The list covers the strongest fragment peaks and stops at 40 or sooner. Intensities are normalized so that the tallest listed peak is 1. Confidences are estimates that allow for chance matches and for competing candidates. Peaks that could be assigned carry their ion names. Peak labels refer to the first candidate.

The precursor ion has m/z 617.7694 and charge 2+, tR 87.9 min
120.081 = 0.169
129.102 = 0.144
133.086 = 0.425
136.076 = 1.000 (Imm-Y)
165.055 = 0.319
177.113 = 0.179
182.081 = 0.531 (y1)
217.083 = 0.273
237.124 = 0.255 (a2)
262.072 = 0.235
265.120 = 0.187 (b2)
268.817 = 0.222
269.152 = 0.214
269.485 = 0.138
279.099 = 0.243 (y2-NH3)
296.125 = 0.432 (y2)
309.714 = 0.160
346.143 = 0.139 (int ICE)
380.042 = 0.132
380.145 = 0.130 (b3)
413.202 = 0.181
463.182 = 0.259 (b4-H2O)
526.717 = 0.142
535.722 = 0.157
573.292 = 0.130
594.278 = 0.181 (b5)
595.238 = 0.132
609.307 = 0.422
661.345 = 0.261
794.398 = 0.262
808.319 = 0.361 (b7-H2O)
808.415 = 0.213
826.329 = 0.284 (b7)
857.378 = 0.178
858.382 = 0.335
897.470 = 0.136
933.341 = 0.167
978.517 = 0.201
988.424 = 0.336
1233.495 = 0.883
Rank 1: YTDTICEINY, secure, 99%
Intensity explained: 37%
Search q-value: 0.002
Source protein: Integrin beta-4 (ITGB4, P16144)
Precursor neutral mass: 1233.524 Da

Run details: The analysed material came from Homo sapiens. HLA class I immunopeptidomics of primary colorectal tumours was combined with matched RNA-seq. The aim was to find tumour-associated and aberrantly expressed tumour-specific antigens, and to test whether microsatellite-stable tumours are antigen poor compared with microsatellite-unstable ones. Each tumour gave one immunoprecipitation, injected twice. Experimental condition: material: primary tumor tissue (rectum); clinical group: rectum adenocarcinoma; extract: HLA class I peptides (W6/32 immunoprecipitation). Digestion protocol: none (no protease). Data acquired on Orbitrap Ascend.